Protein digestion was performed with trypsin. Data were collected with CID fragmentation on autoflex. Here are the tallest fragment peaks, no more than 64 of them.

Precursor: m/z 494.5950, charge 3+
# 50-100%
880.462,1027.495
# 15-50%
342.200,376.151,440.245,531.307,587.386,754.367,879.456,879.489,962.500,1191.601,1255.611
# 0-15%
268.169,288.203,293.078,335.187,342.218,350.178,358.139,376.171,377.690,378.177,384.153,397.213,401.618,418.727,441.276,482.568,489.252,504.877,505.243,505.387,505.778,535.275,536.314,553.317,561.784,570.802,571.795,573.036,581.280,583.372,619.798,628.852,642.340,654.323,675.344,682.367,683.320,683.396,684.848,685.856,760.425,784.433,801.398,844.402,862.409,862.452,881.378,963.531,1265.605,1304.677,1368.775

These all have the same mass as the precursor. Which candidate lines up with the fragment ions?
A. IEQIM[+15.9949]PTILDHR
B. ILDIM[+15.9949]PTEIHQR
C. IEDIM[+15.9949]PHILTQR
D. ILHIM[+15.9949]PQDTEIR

The answer is ILDIM[+15.9949]PTEIHQR, option B. Matching b and y ions: 1 for A, 9 for B, 1 for C and 3 for D.

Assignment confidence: 0.99
Fragment assignments:
| m/z | ion |
|---|---|
| 342.200 | b3 |
| 376.151 | internal-DIM[+15.9949] |
| 440.245 | y3 |
| 505.243 | y8-H2O 2+ |
| 553.317 | y4 |
| 561.784 | y9-H2O 2+ |
| 570.802 | y9 2+ |
| 619.798 | y10-NH3 2+ |
| 682.367 | y5 |
| 684.848 | y11 2+ |
| 862.452 | y7-H2O |
| 880.462 | y7 |
| 1027.495 | y8 |
| 1255.611 | y10 |